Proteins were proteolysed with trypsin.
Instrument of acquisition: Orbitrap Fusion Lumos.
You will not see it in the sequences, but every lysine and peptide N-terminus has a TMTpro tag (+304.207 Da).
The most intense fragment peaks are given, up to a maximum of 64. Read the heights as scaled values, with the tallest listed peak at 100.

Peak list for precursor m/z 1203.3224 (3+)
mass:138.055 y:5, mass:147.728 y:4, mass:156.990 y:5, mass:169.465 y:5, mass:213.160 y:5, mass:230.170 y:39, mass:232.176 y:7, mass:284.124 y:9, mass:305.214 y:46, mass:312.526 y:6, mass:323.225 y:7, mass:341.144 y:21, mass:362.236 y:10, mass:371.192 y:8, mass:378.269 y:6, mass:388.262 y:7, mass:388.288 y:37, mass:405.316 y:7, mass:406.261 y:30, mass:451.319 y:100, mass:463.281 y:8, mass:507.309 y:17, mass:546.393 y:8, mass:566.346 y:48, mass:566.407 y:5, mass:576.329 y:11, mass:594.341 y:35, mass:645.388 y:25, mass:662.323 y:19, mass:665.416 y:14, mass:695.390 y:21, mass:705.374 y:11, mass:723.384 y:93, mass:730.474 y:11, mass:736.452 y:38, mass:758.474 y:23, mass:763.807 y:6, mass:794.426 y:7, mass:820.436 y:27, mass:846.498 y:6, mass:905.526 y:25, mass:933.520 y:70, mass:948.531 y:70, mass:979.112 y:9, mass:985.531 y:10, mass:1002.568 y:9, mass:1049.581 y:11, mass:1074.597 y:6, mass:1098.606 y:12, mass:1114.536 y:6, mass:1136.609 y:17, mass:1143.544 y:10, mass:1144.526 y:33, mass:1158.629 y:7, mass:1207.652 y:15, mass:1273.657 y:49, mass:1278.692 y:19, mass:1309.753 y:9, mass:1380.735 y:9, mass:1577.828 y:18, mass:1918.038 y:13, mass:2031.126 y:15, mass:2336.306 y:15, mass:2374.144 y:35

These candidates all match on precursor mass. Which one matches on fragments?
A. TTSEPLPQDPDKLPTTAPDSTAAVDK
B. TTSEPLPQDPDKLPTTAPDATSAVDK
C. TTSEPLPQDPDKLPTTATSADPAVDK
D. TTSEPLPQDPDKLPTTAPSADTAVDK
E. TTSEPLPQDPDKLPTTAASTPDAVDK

Candidate E, TTSEPLPQDPDKLPTTAASTPDAVDK.

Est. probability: 99%
Ion assignments: 451.319 -> y1+; 566.346 -> y2+; 665.416 -> y3+; 736.452 -> y4+; 948.531 -> y6+; 1049.581 -> y7+; 1136.609 -> y8+; 1207.652 -> y9+; 1278.692 -> y10+; 1577.828 -> y13+; 406.261 -> b1+; 507.309 -> b2+; 594.341 -> b3+; 723.384 -> b4+; 820.436 -> b5+; 933.520 -> b6+; 1158.629 -> b8+; 1273.657 -> b9+; 1918.038 -> b12+; 2031.126 -> b13+; 576.329 -> b3-H2O+; 705.374 -> b4-H2O+; 378.269 -> a1+; 695.390 -> a4+; 905.526 -> a6+; 284.124 -> int. PDA; 341.144 -> int. PQD; 371.192 -> int. PTTA; 546.393 -> int. KL; 645.388 -> int. PDK; 758.474 -> int. PDKL; 985.531 -> int. PQDPDK; 305.214 -> cleaved tag